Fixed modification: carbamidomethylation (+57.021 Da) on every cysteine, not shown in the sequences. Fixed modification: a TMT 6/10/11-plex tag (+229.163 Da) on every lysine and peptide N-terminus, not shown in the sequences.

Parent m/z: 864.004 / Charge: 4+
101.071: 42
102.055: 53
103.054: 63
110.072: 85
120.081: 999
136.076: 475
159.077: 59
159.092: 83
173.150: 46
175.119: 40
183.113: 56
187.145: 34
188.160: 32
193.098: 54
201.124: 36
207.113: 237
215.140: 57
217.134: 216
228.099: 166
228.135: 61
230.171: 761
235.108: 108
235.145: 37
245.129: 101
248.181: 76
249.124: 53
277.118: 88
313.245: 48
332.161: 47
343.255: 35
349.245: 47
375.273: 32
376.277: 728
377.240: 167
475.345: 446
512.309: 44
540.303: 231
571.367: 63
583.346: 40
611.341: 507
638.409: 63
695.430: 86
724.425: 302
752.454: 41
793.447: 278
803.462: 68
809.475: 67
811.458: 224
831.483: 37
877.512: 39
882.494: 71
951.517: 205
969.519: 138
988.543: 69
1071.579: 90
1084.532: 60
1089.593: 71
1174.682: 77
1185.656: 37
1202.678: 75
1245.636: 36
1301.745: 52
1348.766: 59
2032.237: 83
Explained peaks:
mz,ion
175.119,y1
2032.237,y13
343.255,b1
571.367,b3
831.483,b5
102.055,immonium E
136.076,immonium Y
159.092,immonium W
230.171,tag ion
Likeliest peptide: IVEPYIAWGYPNLKSVNELIYKR, 90%
Elemental formula: C156[13C]12H261N34[15N]3O40 | Calculated monoisotopic mass: 3451.9840 Da | Bond coverage: 5 of 22 | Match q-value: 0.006 | Organism: Homo sapiens | Neutral mass: 3451.987 Da | Residues whose order the peaks leave open: V2-E3, P4-Y5, I6-Y10, P11-K22

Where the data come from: Origin (species): Homo sapiens. The sample: strain: iPSC line with NKX2-1 GFP and SFTPC tdTomato reporters; material: iPSC-derived alveolar epithelial type 2 cells; genotype: doxycycline-inducible KRAS G12D in AAVS1; extract: whole proteome; tmt mix: doxycycline vs vehicle. Digest: trypsin. The mass spectrometer was Q Exactive HF-X. Processing: isotope clusters collapsed and converted to charge 1; other peaks left as measured.